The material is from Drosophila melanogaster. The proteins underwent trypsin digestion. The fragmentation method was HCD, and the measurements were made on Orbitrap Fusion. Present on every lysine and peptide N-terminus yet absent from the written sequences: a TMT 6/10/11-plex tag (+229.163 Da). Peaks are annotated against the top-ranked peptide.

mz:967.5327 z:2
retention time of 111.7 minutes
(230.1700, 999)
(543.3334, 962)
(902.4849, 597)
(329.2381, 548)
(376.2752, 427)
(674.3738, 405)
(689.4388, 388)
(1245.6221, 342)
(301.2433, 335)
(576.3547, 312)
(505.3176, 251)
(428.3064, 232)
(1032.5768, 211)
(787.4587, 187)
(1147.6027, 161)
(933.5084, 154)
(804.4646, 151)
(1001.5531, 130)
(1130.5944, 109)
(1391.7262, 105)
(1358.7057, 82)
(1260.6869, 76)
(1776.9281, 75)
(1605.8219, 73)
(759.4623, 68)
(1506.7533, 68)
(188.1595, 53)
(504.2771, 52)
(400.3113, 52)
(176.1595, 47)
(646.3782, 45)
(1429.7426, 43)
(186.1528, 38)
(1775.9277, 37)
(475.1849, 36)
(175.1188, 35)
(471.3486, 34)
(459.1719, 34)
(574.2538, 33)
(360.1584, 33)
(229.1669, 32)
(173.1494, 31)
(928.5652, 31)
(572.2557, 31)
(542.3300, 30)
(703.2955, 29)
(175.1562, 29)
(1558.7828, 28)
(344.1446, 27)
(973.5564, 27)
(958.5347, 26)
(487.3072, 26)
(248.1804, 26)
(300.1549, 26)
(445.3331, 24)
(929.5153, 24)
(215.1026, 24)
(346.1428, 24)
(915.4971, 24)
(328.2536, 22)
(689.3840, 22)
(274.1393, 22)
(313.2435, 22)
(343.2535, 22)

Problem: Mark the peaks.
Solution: 376.2752 [y1]; 505.3176 [y2]; 576.3547 [y3]; 689.4388 [y4]; 804.4646 [y5]; 933.5084 [y6]; 1032.5768 [y7]; 1147.6027 [y8]; 1260.6869 [y9]; 1391.7262 [y10]; 1506.7533 [y11]; 1605.8219 [y12]; 329.2381 [b1]; 428.3064 [b2]; 543.3334 [b3]; 674.3738 [b4]; 787.4587 [b5]; 902.4849 [b6]; 1001.5531 [b7]; 1130.5944 [b8]; 1245.6221 [b9]; 1358.7057 [b10]; 1429.7426 [b11]; 1558.7828 [b12]; 487.3072 [y2-H2O]; 915.4971 [y6-H2O]; 301.2433 [a1]; 400.3113 [a2]; 646.3782 [a4]; 759.4623 [a5]; 973.5564 [a7]; 215.1026 [internal VD]; 300.1549 [internal DIA]; 344.1446 [internal DVE]; 346.1428 [internal VDM]; 360.1584 [internal DMI]; 459.1719 [internal DVED]; 475.1849 [internal DMID]; 230.1700 [intact tag]

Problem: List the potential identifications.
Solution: VVDMIDVEDIAEK
Confidence in the match: near certain, 99%
Also possible: n/a